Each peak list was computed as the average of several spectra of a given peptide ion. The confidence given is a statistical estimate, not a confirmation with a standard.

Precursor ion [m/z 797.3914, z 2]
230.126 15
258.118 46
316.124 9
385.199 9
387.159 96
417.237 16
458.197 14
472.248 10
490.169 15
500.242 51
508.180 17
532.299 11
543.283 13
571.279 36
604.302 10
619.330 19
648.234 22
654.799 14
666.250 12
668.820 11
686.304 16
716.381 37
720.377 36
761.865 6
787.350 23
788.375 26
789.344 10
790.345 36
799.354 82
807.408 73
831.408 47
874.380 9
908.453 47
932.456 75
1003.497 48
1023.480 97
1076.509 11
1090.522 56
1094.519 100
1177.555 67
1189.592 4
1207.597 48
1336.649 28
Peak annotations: 532.299 y5; 619.330 y6 +S; 720.377 y7 +T; 807.408 y8 +S; 908.453 y9 +T; 1023.480 y10 +D; 1094.519 y11 +A; 1207.597 y12 +L; 604.302 y12(2+); 1336.649 y13 +E; 668.820 y13(2+); 761.865 y14(2+) +W; 258.118 b2 +AW; 387.159 b3 +E; 500.242 b4 +L; 571.279 b5 +A; 686.304 b6 +D; 787.350 b7 +T; 874.380 b8 +S; 1076.509 y11-H2O; 1189.592 y12-H2O; 230.126 a2; 472.248 a4; 543.283 a5; 788.375 p-H2O(2+); 316.124 int. WE
Shortlist:
1. AWELADTSTSNSIAK (near certain, 99%)
Modified residues: none
Monoisotopic mass: 1592.7682 Da
Bonds covered: 10 of 14
Residues whose order the peaks leave open: N11-K15

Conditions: Biological source: Zea mays. Fragmentation | CID.